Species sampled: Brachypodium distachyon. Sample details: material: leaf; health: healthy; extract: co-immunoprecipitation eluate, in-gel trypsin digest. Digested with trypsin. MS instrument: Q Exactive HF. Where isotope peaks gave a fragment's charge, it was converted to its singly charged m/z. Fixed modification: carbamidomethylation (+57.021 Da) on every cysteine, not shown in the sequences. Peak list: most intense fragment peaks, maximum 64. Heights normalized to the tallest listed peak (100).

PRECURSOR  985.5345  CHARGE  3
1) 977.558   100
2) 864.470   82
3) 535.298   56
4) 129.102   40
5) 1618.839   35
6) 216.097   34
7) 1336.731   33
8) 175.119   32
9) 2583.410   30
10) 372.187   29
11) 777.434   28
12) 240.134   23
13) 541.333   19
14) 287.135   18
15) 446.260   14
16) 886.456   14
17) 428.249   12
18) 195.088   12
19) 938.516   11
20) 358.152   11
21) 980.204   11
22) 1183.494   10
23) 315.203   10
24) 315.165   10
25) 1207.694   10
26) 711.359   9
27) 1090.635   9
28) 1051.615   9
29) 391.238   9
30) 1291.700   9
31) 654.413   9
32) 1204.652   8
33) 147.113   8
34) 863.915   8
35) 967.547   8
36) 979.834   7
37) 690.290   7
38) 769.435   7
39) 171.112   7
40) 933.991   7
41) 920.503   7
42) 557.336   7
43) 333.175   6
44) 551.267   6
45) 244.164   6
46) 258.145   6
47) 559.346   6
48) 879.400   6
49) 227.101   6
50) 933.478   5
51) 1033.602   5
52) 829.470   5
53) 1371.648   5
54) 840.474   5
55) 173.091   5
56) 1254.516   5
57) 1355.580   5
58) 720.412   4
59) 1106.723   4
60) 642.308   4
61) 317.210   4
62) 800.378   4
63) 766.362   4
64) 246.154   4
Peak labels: 129.102 [y1-H2O], 147.113 [y1], 171.112 [int(IG)], 227.101 [int(PE)], 240.134 [b2-H2O], 258.145 [b2], 315.165 [int(SNI)], 372.187 [b3], 428.249 [int(SNIL)], 535.298 [y5], 642.308 [int(PTESNI)], 711.359 [b6], 720.412 [y7], 777.434 [y8], 864.470 [y9], 920.503 [b8-H2O], 938.516 [b8], 977.558 [y10], 1033.602 [b9-H2O], 1051.615 [b9], 1090.635 [y11], 1207.694 [b11], 1291.700 [y13], 1336.731 [b12], 1618.839 [y16], 2583.410 [y25]
Candidates:
#1 EKNPEIKVIGVEPTESNILSGGKPGPHK (firm, 99%)
Modifications: none; Calculated mass: 2953.5873 Da; Mass error: -1.9 ppm; Share of listed intensity explained: 63%; Taxon: Brachypodium distachyon; Neutral mass: 2953.582 Da